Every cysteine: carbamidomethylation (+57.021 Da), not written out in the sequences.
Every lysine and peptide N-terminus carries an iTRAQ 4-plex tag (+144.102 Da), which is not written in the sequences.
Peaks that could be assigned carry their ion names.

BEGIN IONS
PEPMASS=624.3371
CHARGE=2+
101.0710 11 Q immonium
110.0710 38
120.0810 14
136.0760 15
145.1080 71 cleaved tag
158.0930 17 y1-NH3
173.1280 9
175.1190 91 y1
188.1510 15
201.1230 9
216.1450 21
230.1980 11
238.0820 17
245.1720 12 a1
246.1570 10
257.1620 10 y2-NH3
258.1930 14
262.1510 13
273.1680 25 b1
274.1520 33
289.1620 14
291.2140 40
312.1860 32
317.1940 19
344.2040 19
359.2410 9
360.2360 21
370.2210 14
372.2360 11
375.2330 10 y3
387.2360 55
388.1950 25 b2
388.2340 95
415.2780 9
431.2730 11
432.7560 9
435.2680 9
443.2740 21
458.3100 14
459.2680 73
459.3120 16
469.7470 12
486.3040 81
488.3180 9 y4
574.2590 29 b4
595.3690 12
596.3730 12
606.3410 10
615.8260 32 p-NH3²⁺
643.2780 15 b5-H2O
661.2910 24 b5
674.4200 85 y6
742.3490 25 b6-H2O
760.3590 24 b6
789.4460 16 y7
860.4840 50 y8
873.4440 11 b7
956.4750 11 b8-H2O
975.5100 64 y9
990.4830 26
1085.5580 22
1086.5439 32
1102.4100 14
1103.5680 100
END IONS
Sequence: QDADSVITVR
Confidence: 99%
Mods: only the fixed ones
Precursor error: -3.4 ppm
Matched intensity: 39%
Backbone bonds with an ion: 8 of 9
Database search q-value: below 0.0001

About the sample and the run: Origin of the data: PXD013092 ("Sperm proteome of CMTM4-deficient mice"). The sample was sourced from Mus musculus. Cmtm4 knockout mice made by CRISPR-Cas9 show male infertility. Sperm proteins from pooled knockout and wild-type mice were compared by iTRAQ-labelled quantitative proteomics. The peptides result from digestion with trypsin. The mass spectrometer used for acquisition was Q Exactive.